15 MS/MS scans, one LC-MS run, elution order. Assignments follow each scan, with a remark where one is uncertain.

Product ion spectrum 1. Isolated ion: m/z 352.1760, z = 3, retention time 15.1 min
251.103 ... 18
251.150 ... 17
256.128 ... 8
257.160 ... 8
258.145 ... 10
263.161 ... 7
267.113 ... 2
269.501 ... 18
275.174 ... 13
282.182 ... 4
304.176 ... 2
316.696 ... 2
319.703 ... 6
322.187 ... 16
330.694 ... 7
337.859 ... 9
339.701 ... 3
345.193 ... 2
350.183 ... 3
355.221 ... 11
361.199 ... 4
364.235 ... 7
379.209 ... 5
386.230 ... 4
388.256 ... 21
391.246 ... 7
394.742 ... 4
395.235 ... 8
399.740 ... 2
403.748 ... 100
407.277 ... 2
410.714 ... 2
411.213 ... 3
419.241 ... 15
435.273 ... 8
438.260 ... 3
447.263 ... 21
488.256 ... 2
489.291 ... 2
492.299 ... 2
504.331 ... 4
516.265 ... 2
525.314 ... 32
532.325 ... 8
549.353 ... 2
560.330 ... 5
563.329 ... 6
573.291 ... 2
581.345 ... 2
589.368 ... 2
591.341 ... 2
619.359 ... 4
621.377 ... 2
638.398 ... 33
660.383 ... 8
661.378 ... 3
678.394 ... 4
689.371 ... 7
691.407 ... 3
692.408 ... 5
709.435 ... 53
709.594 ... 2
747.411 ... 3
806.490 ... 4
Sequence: AYMEAWKR (highly likely, 90%)
Mass error: -0.4 ppm
Annotated peaks: 345.193 [y5²⁺] | 410.714 [y6²⁺] | 489.291 [y3] | 560.330 [y4] | 689.371 [y5]
Another precursor seems to contribute: YSPALHLQK [z=3] - 251.103 [b2] | 275.174 [y2] | 388.256 [y3] | 525.314 [y4] | 638.398 [y5] | 709.435 [y6] | 806.490 [y7]

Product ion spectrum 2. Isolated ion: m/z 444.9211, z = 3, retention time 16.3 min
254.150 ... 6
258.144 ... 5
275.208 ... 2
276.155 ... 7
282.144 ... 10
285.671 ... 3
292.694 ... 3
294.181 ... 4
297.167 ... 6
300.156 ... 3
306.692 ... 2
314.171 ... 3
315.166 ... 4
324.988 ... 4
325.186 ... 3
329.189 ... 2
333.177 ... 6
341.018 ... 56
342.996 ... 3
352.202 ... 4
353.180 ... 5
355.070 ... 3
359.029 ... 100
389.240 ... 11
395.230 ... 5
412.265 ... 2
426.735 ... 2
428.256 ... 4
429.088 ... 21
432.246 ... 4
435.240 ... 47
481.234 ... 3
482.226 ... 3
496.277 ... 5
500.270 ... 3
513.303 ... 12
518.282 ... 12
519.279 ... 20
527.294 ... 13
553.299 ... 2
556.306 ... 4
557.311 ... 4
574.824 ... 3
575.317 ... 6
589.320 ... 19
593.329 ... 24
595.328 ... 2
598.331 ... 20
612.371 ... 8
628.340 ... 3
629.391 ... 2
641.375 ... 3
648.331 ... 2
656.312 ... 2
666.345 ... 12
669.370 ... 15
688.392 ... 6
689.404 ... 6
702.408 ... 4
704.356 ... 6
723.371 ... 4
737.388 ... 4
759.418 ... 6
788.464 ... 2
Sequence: ALKAEVQPTTFK (highly likely, 90%)
Mass error: -2.6 ppm
Annotated peaks: 294.181 [y2] | 297.167 [y5²⁺] | 306.692 [b6²⁺] | 395.230 [y3] | 496.277 [y4] | 513.303 [b5] | 574.824 [y10²⁺] | 575.317 [y5-H2O] | 593.329 [y5] | 612.371 [b6] | 704.356 [y6-NH3]
Another precursor seems to contribute: QGLAELEK [z=2] - 276.155 [y2] | 389.240 [y3] | 518.282 [y4] | 589.320 [y5] | 702.408 [y6]

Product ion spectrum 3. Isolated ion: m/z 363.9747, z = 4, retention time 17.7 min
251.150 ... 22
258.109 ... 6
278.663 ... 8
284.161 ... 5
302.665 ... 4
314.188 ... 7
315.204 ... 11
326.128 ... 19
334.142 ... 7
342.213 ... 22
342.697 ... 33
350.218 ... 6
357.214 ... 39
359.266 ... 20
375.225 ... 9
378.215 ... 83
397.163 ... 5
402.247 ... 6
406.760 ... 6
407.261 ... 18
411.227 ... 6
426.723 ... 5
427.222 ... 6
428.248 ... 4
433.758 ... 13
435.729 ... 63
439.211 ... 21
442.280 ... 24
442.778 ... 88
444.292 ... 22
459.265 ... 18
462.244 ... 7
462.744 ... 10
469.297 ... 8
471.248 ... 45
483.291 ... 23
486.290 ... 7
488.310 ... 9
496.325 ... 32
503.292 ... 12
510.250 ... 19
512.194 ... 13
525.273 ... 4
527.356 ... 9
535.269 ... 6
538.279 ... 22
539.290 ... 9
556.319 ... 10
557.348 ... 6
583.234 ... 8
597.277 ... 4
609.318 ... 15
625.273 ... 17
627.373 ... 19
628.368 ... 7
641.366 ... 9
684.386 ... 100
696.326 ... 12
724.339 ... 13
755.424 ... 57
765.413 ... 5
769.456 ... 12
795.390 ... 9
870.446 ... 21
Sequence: KALDNVKPVLEVK (highly likely, 90%)
Mass error: -1.0 ppm
Annotated peaks: 357.214 [y3-H2O] | 375.225 [y3] | 406.760 [y7²⁺] | 411.227 [b4-NH3] | 428.248 [b4] | 433.758 [b8²⁺] | 483.291 [b9²⁺] | 488.310 [y4] | 525.273 [b5-NH3] | 627.373 [y11²⁺] | 641.366 [b6] | 769.456 [b7]
Another precursor seems to contribute: FADAGMHLVK [z=3] - 334.142 [b3] | 359.266 [y3] | 496.325 [y4] | 684.386 [y6] | 755.424 [y7] | 870.446 [y8]

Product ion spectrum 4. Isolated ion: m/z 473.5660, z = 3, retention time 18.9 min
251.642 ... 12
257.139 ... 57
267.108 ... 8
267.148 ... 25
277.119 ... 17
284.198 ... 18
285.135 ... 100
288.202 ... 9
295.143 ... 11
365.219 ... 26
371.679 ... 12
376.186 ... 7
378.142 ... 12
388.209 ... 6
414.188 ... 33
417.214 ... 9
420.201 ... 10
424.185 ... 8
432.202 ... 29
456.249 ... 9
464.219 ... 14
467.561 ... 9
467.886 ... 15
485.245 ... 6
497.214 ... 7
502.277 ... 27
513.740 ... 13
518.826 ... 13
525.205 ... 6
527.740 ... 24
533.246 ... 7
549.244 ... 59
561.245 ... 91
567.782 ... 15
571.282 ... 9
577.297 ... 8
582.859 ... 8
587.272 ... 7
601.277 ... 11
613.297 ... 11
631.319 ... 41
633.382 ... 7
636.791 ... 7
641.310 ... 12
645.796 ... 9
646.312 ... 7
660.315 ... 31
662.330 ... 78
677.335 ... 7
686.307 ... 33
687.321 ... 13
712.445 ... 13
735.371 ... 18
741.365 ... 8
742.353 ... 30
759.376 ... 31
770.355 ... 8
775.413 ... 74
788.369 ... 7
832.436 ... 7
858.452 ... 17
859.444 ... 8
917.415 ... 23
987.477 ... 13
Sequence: HFFEVQEHFAK (almost certain, 99%)
Mass error: -1.2 ppm
Annotated peaks: 251.642 [y4²⁺] | 257.139 [a2] | 267.108 [internal-EH] | 267.148 [internal-FF-CO] | 277.119 [internal-FE] | 285.135 [b2] | 295.143 [internal-FF] | 365.219 [y3] | 371.679 [y6-NH3²⁺] | 376.186 [internal-FEV] | 414.188 [b3-H2O] | 424.185 [internal-FFE] | 432.202 [b3] | 467.561 [prec-H2O³⁺] | 467.886 [prec-NH3³⁺] | 485.245 [y4-NH3] | 502.277 [y4] | 527.740 [b8²⁺] | 533.246 [a4] | 561.245 [b4] | 567.782 [y9²⁺] | 601.277 [b9²⁺] | 631.319 [y5] | 636.791 [b10²⁺] | 641.310 [y10²⁺] | 660.315 [b5] | 741.365 [y6-H2O] | 742.353 [y6-NH3] | 759.376 [y6] | 770.355 [b6-H2O] | 788.369 [b6] | 858.452 [y7] | 917.415 [b7] | 987.477 [y8]

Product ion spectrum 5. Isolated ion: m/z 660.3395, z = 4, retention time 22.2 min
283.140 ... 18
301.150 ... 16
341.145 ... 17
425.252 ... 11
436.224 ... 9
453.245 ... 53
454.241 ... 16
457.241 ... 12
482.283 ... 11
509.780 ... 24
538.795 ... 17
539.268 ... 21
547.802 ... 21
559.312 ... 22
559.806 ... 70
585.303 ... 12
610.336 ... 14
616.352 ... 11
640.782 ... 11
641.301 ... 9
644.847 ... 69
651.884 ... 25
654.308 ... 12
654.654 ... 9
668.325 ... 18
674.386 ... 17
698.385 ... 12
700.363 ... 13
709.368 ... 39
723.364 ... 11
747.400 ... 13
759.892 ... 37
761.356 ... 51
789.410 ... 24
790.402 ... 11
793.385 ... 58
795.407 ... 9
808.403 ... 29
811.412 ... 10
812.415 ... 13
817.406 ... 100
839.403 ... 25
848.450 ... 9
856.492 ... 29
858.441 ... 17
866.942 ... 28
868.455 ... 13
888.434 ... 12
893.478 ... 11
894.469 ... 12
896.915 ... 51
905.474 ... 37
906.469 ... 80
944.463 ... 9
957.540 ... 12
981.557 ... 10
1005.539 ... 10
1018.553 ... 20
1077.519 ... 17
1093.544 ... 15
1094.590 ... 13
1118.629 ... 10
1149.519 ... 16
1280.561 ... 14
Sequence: VAGPQPAGDIVDTEGNVLGTHQGIHR (almost certain, 99%)
Mass error: +1.1 ppm
Annotated peaks: 283.140 [internal-GPQ] | 341.145 [internal-PAGD] | 425.252 [a5] | 453.245 [b5] | 482.283 [y4] | 509.780 [y9²⁺] | 559.312 [y10²⁺] | 610.336 [y5] | 644.847 [y12²⁺] | 700.363 [y13-H2O²⁺] | 709.368 [y13²⁺] | 747.400 [y6] | 759.892 [y14²⁺] | 793.385 [b9] | 808.403 [y15-H2O²⁺] | 817.406 [y15²⁺] | 848.450 [y7] | 866.942 [y16²⁺] | 905.474 [y8] | 906.469 [b10] | 1005.539 [b11] | 1018.553 [y9] | 1093.544 [y21²⁺]
Another precursor seems to contribute: GKDGVGAIMDNMDLEREK [z=3] - 301.150 [b3] | 457.241 [b5] | 585.303 [b7] | 674.386 [y5] | 698.385 [b8] | 789.410 [y6] | 1149.519 [y9] | 1280.561 [y10]

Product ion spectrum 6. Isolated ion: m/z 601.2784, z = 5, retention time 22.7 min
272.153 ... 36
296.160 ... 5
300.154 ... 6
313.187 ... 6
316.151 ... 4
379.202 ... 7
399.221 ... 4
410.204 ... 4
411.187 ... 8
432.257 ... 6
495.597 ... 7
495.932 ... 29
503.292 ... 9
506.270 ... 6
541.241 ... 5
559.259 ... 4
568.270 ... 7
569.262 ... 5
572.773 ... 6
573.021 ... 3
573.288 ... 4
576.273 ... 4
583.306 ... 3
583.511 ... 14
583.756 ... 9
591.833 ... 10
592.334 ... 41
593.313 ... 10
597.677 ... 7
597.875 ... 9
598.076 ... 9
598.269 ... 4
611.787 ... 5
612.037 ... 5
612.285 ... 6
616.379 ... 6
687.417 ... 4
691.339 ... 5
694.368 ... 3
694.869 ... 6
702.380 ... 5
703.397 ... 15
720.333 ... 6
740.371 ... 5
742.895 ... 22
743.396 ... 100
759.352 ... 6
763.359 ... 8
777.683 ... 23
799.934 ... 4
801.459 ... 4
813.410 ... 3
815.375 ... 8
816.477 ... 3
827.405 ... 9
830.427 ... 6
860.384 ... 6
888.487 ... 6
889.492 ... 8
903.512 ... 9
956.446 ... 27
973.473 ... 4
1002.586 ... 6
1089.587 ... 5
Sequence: QALDMLGDSDDFNRGLHSTGDVDPDRR (about even, 60%)
Annotated peaks: 272.153 [y4²⁺] | 296.160 [b3-NH3] | 300.154 [internal-ALD] | 313.187 [b3] | 379.202 [y6²⁺] | 410.204 [b4-H2O] | 411.187 [b4-NH3] | 541.241 [b5-H2O] | 559.259 [b5] | 597.677 [prec-H2O⁵⁺] | 597.875 [prec-NH3⁵⁺] | 598.076 [prec-NH3⁵⁺ 13C] | 720.333 [y19³⁺] | 740.371 [y6-NH3] | 777.683 [y21³⁺] | 815.375 [y22³⁺]

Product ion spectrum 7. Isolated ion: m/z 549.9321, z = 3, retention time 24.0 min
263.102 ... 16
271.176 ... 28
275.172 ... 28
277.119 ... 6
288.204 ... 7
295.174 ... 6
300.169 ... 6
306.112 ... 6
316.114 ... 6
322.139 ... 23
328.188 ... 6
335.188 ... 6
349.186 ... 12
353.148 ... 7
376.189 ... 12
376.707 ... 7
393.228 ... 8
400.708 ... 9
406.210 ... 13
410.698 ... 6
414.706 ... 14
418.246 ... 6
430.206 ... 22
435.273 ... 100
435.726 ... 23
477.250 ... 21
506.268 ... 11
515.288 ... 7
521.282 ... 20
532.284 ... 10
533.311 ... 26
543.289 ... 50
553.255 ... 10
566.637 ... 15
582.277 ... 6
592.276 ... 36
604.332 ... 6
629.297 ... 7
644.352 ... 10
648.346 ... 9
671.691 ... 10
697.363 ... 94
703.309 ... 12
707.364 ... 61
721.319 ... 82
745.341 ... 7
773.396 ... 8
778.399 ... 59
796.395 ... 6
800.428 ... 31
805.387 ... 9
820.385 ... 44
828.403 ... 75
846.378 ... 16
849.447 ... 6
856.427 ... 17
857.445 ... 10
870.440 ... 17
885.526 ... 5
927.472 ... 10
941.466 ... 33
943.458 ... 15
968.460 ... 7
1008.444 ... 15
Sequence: GRSELPGMVEDAMAGK (almost certain, 99%)
Mass error: -0.7 ppm
Annotated peaks: 275.172 [y3] | 316.114 [internal-EDA] | 349.186 [b7²⁺] | 406.210 [y4] | 410.698 [y8²⁺] | 414.706 [b8²⁺] | 430.206 [b4] | 477.250 [y5] | 543.289 [b5] | 553.255 [y11²⁺] | 592.276 [y6] | 697.363 [b7] | 703.309 [y7-H2O] | 721.319 [y7] | 820.385 [y8] | 828.403 [b8] | 927.472 [b9] | 1008.444 [y10]

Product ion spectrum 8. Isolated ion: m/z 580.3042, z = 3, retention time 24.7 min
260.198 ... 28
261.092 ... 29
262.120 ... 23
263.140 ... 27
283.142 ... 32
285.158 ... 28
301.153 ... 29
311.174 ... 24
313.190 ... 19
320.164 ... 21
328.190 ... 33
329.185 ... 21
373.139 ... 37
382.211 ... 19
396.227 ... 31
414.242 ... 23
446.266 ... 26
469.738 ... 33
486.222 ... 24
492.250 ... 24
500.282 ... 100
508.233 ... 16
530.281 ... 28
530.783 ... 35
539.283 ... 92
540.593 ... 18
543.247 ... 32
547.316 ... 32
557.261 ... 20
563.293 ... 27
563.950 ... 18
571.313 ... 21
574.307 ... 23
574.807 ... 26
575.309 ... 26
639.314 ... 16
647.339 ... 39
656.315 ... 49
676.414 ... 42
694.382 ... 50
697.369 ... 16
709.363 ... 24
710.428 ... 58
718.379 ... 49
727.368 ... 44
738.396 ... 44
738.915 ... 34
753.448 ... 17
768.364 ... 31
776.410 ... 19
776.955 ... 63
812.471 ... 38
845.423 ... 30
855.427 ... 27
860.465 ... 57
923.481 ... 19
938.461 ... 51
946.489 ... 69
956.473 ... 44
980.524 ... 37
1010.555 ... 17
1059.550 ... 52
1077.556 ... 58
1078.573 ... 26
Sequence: VYSAAVAPGTQFTGELK (almost certain, 99%)
Mass error: -1.7 ppm
Annotated peaks: 260.198 [y2] | 263.140 [b2] | 313.190 [internal-AAVA] | 329.185 [internal-SAAV] | 446.266 [y4] | 492.250 [b5] | 530.281 [y5-NH3] | 530.783 [y10-NH3²⁺] | 539.283 [y10²⁺] | 547.316 [y5] | 574.307 [prec-H2O³⁺] | 574.807 [y11²⁺] | 575.309 [y11²⁺ 13C] | 694.382 [y6] | 923.481 [y8] | 980.524 [y9] | 1059.550 [y10-H2O] | 1077.556 [y10]

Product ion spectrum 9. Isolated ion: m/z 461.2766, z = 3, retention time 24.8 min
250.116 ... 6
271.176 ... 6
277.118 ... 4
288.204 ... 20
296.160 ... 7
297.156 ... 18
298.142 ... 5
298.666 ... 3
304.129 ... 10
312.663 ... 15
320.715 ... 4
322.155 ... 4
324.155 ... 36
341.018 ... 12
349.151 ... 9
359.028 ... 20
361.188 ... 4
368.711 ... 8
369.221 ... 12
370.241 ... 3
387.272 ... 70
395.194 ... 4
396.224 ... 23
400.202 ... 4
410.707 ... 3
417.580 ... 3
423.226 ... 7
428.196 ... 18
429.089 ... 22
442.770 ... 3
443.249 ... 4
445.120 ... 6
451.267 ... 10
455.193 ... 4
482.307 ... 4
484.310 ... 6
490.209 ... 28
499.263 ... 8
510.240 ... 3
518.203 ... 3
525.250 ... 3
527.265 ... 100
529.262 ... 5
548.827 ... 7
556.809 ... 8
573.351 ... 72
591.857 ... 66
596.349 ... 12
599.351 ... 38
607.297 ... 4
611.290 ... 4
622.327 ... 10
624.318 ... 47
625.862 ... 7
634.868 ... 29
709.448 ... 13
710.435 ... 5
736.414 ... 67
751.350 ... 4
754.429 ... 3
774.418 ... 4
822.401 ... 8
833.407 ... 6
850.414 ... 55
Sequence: IATEVLDRLPVR (highly likely, 90%)
Mass error: -0.7 ppm
Annotated peaks: 320.715 [y5²⁺] | 369.221 [y6-H2O²⁺] | 484.310 [y8²⁺] | 548.827 [y9²⁺] | 599.351 [y10²⁺] | 625.862 [y11-H2O²⁺] | 634.868 [y11²⁺]

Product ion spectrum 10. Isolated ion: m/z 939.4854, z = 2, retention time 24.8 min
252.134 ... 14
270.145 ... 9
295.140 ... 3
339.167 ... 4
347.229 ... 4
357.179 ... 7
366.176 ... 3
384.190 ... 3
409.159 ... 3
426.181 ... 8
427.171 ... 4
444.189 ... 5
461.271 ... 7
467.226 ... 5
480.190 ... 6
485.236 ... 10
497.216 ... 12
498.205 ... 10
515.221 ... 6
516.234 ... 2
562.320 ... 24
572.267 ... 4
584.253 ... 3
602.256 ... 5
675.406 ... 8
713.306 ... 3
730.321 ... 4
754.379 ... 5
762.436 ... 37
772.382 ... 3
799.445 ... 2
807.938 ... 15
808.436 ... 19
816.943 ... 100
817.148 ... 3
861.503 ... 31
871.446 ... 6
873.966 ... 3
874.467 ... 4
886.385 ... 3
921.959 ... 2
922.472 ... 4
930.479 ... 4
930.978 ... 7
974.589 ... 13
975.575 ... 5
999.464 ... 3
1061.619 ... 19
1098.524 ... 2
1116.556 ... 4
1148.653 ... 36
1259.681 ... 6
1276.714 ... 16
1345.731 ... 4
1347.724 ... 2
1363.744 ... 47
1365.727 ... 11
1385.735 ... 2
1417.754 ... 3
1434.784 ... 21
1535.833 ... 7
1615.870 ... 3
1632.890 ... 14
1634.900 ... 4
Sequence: MNPTASQSSIVSITNVTK (almost certain, 99%)
Mass error: -0.1 ppm
Annotated peaks: 252.134 [internal-PTA-H2O] | 270.145 [internal-PTA] | 347.229 [y3] | 357.179 [internal-PTAS] | 384.190 [internal-NPTA] | 426.181 [b4-H2O] | 427.171 [b4-NH3] | 444.189 [b4] | 461.271 [y4] | 485.236 [internal-PTASQ] | 497.216 [b5-H2O] | 498.205 [b5-NH3] | 515.221 [b5] | 562.320 [y5] | 572.267 [internal-PTASQS] | 584.253 [b6-H2O] | 602.256 [b6] | 675.406 [y6] | 730.321 [b7] | 762.436 [y7] | 807.938 [y16-H2O²⁺] | 808.436 [y16-NH3²⁺] | 816.943 [y16²⁺] | 861.503 [y8] | 873.966 [y17²⁺] | 874.467 [y17²⁺ 13C] | 930.479 [prec-H2O²⁺] | 930.978 [prec-NH3²⁺] | 974.589 [y9] | 999.464 [b10-H2O] | 1061.619 [y10] | 1098.524 [b11-H2O] | 1148.653 [y11] | 1259.681 [y12-NH3] | 1276.714 [y12] | 1345.731 [y13-H2O] | 1363.744 [y13] | 1417.754 [y14-NH3] | 1434.784 [y14] | 1535.833 [y15] | 1615.870 [y16-NH3] | 1632.890 [y16]

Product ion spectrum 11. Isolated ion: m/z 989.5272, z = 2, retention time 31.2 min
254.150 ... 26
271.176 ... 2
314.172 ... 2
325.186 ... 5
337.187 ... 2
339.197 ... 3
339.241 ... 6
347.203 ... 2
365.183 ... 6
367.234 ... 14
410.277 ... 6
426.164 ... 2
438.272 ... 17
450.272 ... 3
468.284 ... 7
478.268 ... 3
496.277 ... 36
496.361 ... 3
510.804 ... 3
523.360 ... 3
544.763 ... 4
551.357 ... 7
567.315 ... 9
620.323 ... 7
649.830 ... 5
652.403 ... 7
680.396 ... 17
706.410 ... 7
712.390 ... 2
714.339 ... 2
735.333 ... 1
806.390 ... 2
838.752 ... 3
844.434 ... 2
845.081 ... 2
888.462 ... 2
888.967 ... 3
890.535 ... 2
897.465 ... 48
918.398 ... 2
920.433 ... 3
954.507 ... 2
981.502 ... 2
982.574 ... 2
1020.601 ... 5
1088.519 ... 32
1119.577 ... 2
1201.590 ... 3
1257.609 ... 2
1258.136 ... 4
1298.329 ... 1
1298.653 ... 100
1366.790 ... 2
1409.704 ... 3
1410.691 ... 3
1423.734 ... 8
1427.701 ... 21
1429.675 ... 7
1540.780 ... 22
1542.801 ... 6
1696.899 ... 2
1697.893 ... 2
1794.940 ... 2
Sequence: ALPGVLEPLPANADAMAATR (almost certain, 99%)
Mass error: +2.3 ppm
Annotated peaks: 254.150 [internal-PGV] | 339.197 [b4] | 347.203 [y3] | 367.234 [internal-LPGV] | 410.277 [a5] | 438.272 [b5] | 496.277 [internal-PGVLE] | 523.360 [a6] | 544.763 [y11²⁺] | 551.357 [b6] | 620.323 [y6] | 649.830 [y13²⁺] | 652.403 [a7] | 680.396 [b7] | 714.339 [y14²⁺] | 735.333 [y7] | 806.390 [y8] | 888.462 [y18-H2O²⁺] | 888.967 [y18-NH3²⁺] | 890.535 [b9] | 897.465 [y18²⁺] | 920.433 [y9] | 1088.519 [y11] | 1201.590 [y12] | 1298.653 [y13] | 1409.704 [y14-H2O] | 1410.691 [y14-NH3] | 1427.701 [y14] | 1540.780 [y15] | 1542.801 [b16-H2O] | 1696.899 [y17] | 1697.893 [y17 13C]

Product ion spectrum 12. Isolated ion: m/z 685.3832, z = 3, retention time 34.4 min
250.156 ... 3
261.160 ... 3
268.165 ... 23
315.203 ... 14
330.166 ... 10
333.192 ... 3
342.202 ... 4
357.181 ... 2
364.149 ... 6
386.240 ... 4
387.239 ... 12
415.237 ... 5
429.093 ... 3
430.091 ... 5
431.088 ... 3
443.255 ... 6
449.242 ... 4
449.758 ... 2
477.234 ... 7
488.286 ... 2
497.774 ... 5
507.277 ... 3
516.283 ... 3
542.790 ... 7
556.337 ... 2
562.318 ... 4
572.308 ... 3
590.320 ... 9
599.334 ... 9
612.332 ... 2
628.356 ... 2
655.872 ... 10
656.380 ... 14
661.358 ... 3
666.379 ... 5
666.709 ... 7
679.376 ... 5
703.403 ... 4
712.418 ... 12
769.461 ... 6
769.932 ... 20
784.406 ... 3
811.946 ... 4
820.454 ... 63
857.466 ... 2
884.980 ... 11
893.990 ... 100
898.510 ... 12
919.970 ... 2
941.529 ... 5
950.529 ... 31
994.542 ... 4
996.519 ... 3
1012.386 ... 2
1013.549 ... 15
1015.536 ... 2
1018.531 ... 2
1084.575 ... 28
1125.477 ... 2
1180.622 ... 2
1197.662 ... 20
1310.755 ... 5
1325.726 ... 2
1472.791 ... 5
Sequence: GPIFTDLLLADEINRAPAK (almost certain, 99%)
Mass error: +3.4 ppm
Annotated peaks: 250.156 [b3-H2O] | 261.160 [internal-IF] | 268.165 [b3] | 315.203 [y3] | 330.166 [internal-TDL] | 342.202 [internal-DLL] | 364.149 [internal-FTD] | 386.240 [y4] | 387.239 [a4] | 415.237 [b4] | 449.758 [y8²⁺] | 477.234 [internal-IFTD] | 488.286 [a5] | 507.277 [y9²⁺] | 516.283 [b5] | 542.790 [y10²⁺] | 590.320 [y11-H2O²⁺] | 599.334 [y11²⁺] | 655.872 [y12²⁺] | 656.380 [y6] | 666.379 [y18³⁺] | 666.709 [y18³⁺ 13C] | 679.376 [prec-H2O³⁺] | 703.403 [y13-H2O²⁺] | 712.418 [y13²⁺] | 769.461 [y7] | 769.932 [y14²⁺] | 811.946 [y15-NH3²⁺] | 820.454 [y15²⁺] | 857.466 [b8] | 884.980 [y16-H2O²⁺] | 893.990 [y16²⁺] | 898.510 [y8] | 941.529 [y17-H2O²⁺] | 950.529 [y17²⁺] | 996.519 [y9-NH3] | 1013.549 [y9] | 1084.575 [y10] | 1180.622 [y11-NH3] | 1197.662 [y11] | 1310.755 [y12]

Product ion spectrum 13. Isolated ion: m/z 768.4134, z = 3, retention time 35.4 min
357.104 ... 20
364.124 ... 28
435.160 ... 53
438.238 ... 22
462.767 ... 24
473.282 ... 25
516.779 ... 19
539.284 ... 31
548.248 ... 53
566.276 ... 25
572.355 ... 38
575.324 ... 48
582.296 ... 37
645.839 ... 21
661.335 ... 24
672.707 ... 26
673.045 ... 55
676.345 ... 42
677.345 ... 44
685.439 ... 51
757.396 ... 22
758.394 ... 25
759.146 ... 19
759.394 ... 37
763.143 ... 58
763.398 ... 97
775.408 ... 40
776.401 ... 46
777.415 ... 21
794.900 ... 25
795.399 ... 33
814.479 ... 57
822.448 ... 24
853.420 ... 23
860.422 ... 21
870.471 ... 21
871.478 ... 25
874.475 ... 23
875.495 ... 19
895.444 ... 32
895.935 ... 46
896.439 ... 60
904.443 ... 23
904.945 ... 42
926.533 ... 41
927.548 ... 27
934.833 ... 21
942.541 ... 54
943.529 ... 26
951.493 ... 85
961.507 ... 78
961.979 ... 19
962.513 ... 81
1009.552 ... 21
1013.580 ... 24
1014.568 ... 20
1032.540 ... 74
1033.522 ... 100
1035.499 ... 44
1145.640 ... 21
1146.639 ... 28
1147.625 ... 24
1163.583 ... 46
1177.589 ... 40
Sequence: TSAGAHLALEPELAQEIVQAVR (highly likely, 90%)
Mass error: -4.2 ppm
Annotated peaks: 462.767 [y8-H2O²⁺] | 473.282 [y4] | 572.355 [y5] | 645.839 [b13²⁺] | 685.439 [y6] | 814.479 [y7] | 822.448 [b9] | 942.541 [y8] | 951.493 [b10] | 1013.580 [y9] | 1177.589 [b12]
Another precursor seems to contribute: QHDALLGAEDPKLSEMALLASVVHTYQK [z=4] - 438.238 [y3] | 539.284 [y4] | 676.345 [y5] | 775.408 [y6] | 1145.640 [y10]

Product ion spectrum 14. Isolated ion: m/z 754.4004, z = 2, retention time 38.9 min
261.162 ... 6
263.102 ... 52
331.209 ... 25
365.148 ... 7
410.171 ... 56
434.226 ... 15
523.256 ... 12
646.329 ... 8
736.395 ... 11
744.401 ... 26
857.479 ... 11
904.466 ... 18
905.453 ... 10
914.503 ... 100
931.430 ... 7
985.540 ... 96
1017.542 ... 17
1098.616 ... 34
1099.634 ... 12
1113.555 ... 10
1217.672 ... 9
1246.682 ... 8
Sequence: DFFIAGLNALDGVR (almost certain, 99%)
Mass error: +2.1 ppm
Annotated peaks: 261.162 [internal-FI] | 263.102 [b2] | 331.209 [y3] | 410.171 [b3] | 523.256 [b4] | 744.401 [y7] | 857.479 [y8] | 914.503 [y9] | 985.540 [y10] | 1098.616 [y11]

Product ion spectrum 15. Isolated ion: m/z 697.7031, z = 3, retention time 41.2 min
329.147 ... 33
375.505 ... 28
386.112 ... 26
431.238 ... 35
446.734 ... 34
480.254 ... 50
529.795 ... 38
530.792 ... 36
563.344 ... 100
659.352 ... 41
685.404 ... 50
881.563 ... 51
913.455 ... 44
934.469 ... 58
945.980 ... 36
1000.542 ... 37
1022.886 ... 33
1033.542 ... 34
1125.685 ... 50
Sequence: HLSELLHEVVFQLDAQGR (highly likely, 90%)
Mass error: -1.6 ppm
Annotated peaks: 431.238 [y4] | 480.254 [b8²⁺] | 529.795 [b9²⁺] | 659.352 [y6] | 934.469 [y8] | 1033.542 [y9]

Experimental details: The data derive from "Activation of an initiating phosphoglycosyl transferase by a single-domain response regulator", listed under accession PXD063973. Biological source: Myxococcus xanthus DK 1622. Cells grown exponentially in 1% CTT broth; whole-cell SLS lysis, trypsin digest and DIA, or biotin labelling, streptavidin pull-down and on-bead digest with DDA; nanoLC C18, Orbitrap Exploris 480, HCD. Recorded for this sample: strain: DK1622 background; material: cells. The enzyme used for digestion was trypsin. Instrument and fragmentation method: Orbitrap Exploris 480, HCD.